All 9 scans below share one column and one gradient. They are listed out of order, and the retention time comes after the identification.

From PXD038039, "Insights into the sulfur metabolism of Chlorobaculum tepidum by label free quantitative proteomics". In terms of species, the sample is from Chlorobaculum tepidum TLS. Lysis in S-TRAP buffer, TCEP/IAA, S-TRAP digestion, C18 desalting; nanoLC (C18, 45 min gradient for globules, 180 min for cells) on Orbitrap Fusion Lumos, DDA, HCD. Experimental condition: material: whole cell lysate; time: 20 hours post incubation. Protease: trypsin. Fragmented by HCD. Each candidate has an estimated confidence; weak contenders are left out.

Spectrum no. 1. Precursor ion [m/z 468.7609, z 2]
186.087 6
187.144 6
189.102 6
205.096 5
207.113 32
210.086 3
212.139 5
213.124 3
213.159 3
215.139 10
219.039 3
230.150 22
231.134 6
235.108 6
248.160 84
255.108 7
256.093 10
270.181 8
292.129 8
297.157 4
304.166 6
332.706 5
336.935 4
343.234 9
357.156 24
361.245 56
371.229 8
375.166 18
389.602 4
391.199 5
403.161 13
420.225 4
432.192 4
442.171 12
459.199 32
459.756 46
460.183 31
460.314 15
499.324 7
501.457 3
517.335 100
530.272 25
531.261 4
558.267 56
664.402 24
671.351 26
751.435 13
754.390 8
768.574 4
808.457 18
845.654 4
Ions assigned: {"517.335": "y5+", "248.160": "y2+", "558.267": "b6-H2O+", "361.245": "y3+", "459.756": "parent-H2O++", "459.199": "b5-H2O+", "207.113": "internal SF-CO", "460.183": "b5-NH3+", "671.351": "b7-H2O+", "664.402": "y6+", "230.150": "y2-H2O+", "808.457": "y8+", "460.314": "y4+", "751.435": "y7+", "403.161": "b4-NH3+", "215.139": "internal LT", "256.093": "b3-NH3+", "343.234": "y3-H2O+", "270.181": "internal GVL", "371.229": "internal GVLT", "292.129": "internal GSF", "499.324": "y5-H2O+", "255.108": "b3-H2O+", "186.087": "b2+", "235.108": "internal SF", "231.134": "y2-NH3+", "304.166": "internal FGV", "187.144": "internal LT-CO", "391.199": "internal SFGV", "332.706": "y6++", "205.096": "internal FG", "213.159": "internal VL"}
What it could be:
1. QGSFGVLTK: near certain, 99%
RT (min): 78.8

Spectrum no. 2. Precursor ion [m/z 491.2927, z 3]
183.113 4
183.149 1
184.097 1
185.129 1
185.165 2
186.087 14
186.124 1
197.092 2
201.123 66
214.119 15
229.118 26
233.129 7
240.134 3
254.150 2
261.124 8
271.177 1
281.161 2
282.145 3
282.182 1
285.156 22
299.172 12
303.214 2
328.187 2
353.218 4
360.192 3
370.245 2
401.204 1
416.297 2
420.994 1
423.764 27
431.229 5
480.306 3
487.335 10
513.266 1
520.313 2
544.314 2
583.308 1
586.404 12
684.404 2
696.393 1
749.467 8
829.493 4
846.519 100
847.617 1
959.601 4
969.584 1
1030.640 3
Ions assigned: {"846.519": "y7+", "201.123": "a2+", "423.764": "y7++", "229.118": "b2+", "285.156": "internal VNA", "214.119": "internal VN", "186.087": "internal NA", "586.404": "y5+", "299.172": "internal NAI", "487.335": "y4+", "749.467": "y6+", "261.124": "internal PY", "233.129": "internal PY-CO", "431.229": "internal PYVA", "959.601": "y8+", "829.493": "y7-NH3+", "360.192": "internal PYV", "480.306": "y8++", "1030.640": "y9+", "416.297": "y3+", "303.214": "y2+", "544.314": "internal PYVAI", "328.187": "b3+", "185.129": "internal AI", "513.266": "b5+", "282.182": "internal AIP", "186.124": "internal VN-CO"}
What it could be:
1. DLVNAIPYVAIKR: near certain, 99%
RT (min): 132.2

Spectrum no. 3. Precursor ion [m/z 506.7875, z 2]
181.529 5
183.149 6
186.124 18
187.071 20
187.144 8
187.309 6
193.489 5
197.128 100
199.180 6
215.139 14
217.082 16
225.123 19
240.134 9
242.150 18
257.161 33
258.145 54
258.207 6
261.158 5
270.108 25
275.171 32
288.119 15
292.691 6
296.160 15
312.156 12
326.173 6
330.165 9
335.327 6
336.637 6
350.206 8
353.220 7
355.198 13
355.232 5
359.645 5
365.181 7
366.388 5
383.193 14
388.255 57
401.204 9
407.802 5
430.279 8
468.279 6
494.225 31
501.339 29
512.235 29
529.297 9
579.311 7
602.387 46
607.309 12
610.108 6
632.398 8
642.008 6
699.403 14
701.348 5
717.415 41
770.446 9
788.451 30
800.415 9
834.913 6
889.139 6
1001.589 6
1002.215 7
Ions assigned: {"197.128": "a2+", "388.255": "y3+", "258.145": "y2-NH3+", "602.387": "y5+", "717.415": "y6+", "257.161": "y2-H2O+", "275.171": "y2+", "494.225": "b5-H2O+", "788.451": "y7+", "501.339": "y4+", "512.235": "b5+", "270.108": "internal ADT-H2O", "187.071": "internal AD", "225.123": "b2+", "242.150": "internal IQ", "217.082": "internal DT", "296.160": "b3+", "288.119": "internal ADT", "215.139": "internal TI", "699.403": "y6-H2O+", "312.156": "internal DTI-H2O", "607.309": "b6-H2O+", "401.204": "internal IADT", "770.446": "y7-H2O+", "330.165": "internal DTI", "187.144": "internal TI-CO", "350.206": "y6-H2O++", "292.691": "y5-H2O++", "355.232": "internal IIQ"}
What it could be:
1. (pyro)-QIADTIIQK: near certain, 99%
RT (min): 106.5

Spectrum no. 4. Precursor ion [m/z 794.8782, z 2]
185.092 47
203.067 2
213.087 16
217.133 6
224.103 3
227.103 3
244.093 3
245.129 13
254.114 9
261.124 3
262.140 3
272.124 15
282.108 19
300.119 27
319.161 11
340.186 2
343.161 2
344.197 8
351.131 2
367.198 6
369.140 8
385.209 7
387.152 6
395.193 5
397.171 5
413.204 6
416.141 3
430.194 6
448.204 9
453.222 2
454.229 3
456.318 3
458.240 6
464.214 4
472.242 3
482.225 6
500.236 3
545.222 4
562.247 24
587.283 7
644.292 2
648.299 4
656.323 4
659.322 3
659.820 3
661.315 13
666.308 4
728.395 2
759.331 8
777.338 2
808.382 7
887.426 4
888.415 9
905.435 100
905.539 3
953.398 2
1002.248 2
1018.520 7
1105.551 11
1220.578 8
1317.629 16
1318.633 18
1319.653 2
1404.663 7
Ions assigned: {"905.435": "y8+", "185.092": "b2+", "300.119": "internal SPD", "562.247": "y5+", "282.108": "internal SPD-H2O", "1318.633": "y12+ isotope", "1317.629": "y12+", "213.087": "internal PD", "272.124": "b3+", "245.129": "internal PF", "661.315": "y6+", "319.161": "y3+", "1105.551": "y10+", "448.204": "y4+", "254.114": "b3-H2O+", "888.415": "y8-NH3+", "1220.578": "y11+", "344.197": "internal PFV", "808.382": "y7+", "587.283": "internal PFVNE", "1018.520": "y9+", "1404.663": "y13+", "458.240": "internal PFVN", "430.194": "y4-H2O+", "387.152": "internal SPDS", "413.204": "internal PDSL", "217.133": "internal PF-CO", "397.171": "internal PSPD", "887.426": "y8-H2O+", "545.222": "y5-NH3+", "666.308": "b7-H2O+", "416.141": "internal NEGD", "659.820": "y12++ isotope", "244.093": "internal NE", "262.140": "y2+", "659.322": "y12++", "453.222": "y8++", "644.292": "y6-NH3+", "203.067": "internal DS", "343.161": "internal VNE"}
What it could be:
1. SPSPDSLPFVNEGDK: near certain, 99%
RT (min): 108.7

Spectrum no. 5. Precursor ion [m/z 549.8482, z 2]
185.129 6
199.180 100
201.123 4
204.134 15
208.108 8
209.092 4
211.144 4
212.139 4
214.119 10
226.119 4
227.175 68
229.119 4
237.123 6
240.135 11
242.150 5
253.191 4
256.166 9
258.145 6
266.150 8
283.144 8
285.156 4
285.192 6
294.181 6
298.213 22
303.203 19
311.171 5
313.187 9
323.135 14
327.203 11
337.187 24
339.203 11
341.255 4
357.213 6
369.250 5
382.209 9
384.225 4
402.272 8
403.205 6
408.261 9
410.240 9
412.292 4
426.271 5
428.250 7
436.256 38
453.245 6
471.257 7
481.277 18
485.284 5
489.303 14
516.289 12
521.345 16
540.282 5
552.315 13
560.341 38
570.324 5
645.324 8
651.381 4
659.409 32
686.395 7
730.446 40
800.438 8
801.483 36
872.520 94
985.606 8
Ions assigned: {"199.180": "a2+", "872.520": "y10+", "227.175": "b2+", "730.446": "y8+", "560.341": "y6+", "801.483": "y9+", "659.409": "y7+", "298.213": "b3+", "303.203": "y3+", "521.345": "b6-H2O+", "204.134": "y2+", "489.303": "y5+", "240.135": "internal VAS-H2O", "327.203": "internal LAAA", "214.119": "internal AAA", "313.187": "internal AAAV", "256.166": "internal LAA", "402.272": "y4+", "985.606": "y11+", "428.250": "y10-NH3++", "357.213": "y8-NH3++", "185.129": "internal LA", "285.192": "y3-H2O+", "258.145": "internal VAS", "369.250": "b4+", "242.150": "internal AAV", "341.255": "a4+"}
What it could be:
1. LLAAAVASVVGK: near certain, 99%
RT (min): 126.4

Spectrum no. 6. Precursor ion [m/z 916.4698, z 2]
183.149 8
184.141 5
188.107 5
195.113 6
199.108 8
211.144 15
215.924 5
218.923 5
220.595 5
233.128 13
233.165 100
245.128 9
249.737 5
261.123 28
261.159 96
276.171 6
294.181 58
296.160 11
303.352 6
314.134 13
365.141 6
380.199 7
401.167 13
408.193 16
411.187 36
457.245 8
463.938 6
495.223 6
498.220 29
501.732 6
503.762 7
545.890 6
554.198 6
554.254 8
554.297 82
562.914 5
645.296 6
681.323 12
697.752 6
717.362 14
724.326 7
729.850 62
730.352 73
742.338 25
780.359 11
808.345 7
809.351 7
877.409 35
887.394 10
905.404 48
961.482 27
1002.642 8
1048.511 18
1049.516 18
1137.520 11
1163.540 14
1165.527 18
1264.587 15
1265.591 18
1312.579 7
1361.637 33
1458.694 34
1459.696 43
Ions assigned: {"233.165": "a2+", "261.159": "b2+", "554.297": "y4+", "730.352": "y12++ isotope", "729.850": "y12++", "294.181": "y2+", "1459.696": "y12+ isotope", "411.187": "internal PPTD", "1458.694": "y12+", "1361.637": "y11+", "498.220": "internal PPTDS", "261.123": "internal YP", "961.482": "y7+", "1049.516": "y8+ isotope", "1265.591": "y10+ isotope", "1048.511": "y8+", "408.193": "internal PFY", "211.144": "internal LP", "1264.587": "y10+", "1163.540": "y9+", "717.362": "y5+", "233.128": "internal YP-CO", "401.167": "internal PTDS", "314.134": "internal PTD", "681.323": "y11++", "296.160": "internal PPT", "245.128": "internal PF", "457.245": "y3+", "183.149": "internal LP-CO", "199.108": "internal PT", "495.223": "internal SPFY", "276.171": "y2-H2O+", "195.113": "internal PP"}
What it could be:
1. IFLPPTDSPFYPYFK: near certain, 99%
RT (min): 171.1

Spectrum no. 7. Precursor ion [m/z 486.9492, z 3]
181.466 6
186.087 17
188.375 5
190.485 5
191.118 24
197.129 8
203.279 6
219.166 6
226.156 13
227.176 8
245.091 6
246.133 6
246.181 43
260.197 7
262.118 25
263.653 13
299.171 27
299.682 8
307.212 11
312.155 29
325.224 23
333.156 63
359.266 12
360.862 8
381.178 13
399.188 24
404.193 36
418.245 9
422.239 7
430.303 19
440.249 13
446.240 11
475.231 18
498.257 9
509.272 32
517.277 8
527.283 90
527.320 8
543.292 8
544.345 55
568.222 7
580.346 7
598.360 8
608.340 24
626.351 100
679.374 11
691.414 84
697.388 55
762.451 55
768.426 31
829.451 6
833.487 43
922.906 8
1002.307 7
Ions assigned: {"626.351": "b6+", "527.283": "b5+", "691.414": "y6+", "333.156": "internal AFN", "697.388": "b7+", "544.345": "y5+", "762.451": "y7+", "246.181": "y2+", "833.487": "y8+", "404.193": "internal AAFN", "509.272": "b5-H2O+", "768.426": "b8+", "312.155": "internal PVD", "299.171": "internal NAI", "262.118": "internal FN", "399.188": "internal PVDS", "608.340": "b6-H2O+", "325.224": "b3+", "430.303": "y4+", "186.087": "internal NA", "440.249": "b4+", "226.156": "b2+", "359.266": "y3+", "679.374": "b7-H2O+", "446.240": "internal FNAI", "307.212": "b3-H2O+", "498.257": "internal PVDSV", "197.129": "internal PV", "598.360": "a6+", "527.320": "y5-NH3+", "422.239": "b4-H2O+"}
What it could be:
1. KPVDSVAAFNAIVK: near certain, 99%
RT (min): 115.8

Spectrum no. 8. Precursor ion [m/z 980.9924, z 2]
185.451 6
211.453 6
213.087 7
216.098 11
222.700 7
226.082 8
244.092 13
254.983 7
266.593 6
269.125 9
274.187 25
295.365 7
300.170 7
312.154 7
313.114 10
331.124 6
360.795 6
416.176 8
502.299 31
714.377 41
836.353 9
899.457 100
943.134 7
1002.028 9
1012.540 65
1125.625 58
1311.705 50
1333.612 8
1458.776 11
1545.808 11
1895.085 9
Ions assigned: {"899.457": "y8+", "1012.540": "y9+", "1125.625": "y10+", "1311.705": "y11+", "714.377": "y6+", "502.299": "y4+", "274.187": "y2+", "244.092": "internal NE", "1545.808": "y13+", "216.098": "internal TN", "1458.776": "y12+", "313.114": "internal NES-H2O", "269.125": "b3-H2O+", "836.353": "b7+", "416.176": "b4+", "226.082": "internal NE-H2O", "213.087": "internal PD", "312.154": "internal PDV", "300.170": "internal WL", "331.124": "internal NES"}
What it could be:
1. ATNESFWLIGQPDVEVR: near certain, 99%
RT (min): 150.2

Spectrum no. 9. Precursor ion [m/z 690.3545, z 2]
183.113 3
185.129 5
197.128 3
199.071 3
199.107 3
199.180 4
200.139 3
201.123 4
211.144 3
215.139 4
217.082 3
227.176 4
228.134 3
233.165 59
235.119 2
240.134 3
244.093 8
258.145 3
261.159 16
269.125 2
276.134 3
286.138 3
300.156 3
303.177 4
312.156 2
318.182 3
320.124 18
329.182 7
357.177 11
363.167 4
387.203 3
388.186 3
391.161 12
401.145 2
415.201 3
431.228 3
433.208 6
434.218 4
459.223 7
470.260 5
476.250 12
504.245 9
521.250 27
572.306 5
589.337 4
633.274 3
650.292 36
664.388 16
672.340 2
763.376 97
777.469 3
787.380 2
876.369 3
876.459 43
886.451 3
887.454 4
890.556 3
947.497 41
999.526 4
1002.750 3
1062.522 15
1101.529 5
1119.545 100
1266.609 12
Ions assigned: {"1119.545": "y10+", "763.376": "y6+", "233.165": "a2+", "876.459": "y7+", "947.497": "y8+", "650.292": "y5+", "521.250": "y4+", "320.124": "internal FGD", "261.159": "b2+", "1062.522": "y9+", "476.250": "a5+", "391.161": "internal FGDA", "1266.609": "y11+", "357.177": "internal GDAI", "504.245": "b5+", "244.093": "internal GDA", "433.208": "b4+", "185.129": "internal AI", "1101.529": "y10-H2O+", "227.176": "internal II", "199.180": "internal II-CO", "303.177": "y2+", "434.218": "y3+", "199.071": "internal ES-H2O", "318.182": "b3+", "300.156": "internal DAI", "217.082": "internal ES", "415.201": "b4-H2O+"}
What it could be:
1. LFGDAIIESMQR: near certain, 99%
RT (min): 151.1